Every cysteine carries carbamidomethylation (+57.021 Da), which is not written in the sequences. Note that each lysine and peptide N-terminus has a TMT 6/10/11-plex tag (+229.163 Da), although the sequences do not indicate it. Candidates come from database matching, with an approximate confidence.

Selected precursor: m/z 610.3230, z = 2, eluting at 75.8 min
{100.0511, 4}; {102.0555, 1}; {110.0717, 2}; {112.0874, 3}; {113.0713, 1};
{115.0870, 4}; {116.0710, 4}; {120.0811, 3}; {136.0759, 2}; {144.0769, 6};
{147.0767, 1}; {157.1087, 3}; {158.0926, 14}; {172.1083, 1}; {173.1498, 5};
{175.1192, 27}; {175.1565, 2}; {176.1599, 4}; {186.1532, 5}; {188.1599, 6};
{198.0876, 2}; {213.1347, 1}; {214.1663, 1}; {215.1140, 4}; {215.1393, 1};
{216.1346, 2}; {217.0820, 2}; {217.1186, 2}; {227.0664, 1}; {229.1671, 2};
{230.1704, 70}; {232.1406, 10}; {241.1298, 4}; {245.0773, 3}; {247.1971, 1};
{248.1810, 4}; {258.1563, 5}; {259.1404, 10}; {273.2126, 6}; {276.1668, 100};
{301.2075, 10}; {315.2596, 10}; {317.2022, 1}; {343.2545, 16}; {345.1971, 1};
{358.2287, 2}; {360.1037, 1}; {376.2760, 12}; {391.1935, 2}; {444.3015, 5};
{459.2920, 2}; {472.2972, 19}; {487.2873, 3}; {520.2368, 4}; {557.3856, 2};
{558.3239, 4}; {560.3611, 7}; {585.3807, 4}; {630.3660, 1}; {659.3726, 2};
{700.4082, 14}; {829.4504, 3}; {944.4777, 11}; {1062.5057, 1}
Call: LELDEDTR
Confidence in the match: high, 99%
Modifications: only the fixed ones; Elemental formula: C48[13C]4H87N12[15N]O20; Calculated monoisotopic mass: 1218.6295 Da; Matched intensity: 70%; Bond coverage: 7 of 7; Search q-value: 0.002; Protein match: Photosystem II extrinsic protein V (psbV, Q4G368); Residues: 28-35; Species: Emiliania huxleyi; Measured neutral mass: 1218.631 Da; Termini: one end was not made by the enzyme; Order taken from the database: none
Identified fragments: 102.0555 -> imm. E | 112.0874 -> imm. R-NH3 | 157.1087 -> y1-H2O | 158.0926 -> y1-NH3 | 175.1192 -> y1 | 217.0820 -> int. DT | 227.0664 -> int. DE-H2O | 230.1704 -> cleaved tag | 245.0773 -> int. DE | 258.1563 -> y2-H2O | 259.1404 -> y2-NH3 | 276.1668 -> y2 | 315.2596 -> a1 | 343.2545 -> b1 | 360.1037 -> int. DED | 391.1935 -> y3 | 444.3015 -> a2 | 472.2972 -> b2 | 520.2368 -> y4 | 557.3856 -> a3 | 585.3807 -> b3 | 700.4082 -> b4 | 829.4504 -> b5 | 944.4777 -> b6

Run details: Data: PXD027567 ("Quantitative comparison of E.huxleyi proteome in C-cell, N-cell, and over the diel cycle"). Sample: Emiliania huxleyi. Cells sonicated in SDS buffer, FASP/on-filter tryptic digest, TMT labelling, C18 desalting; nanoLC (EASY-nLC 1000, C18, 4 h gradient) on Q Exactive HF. Digestion protease: trypsin. Run on Q Exactive HF, fragmented with HCD.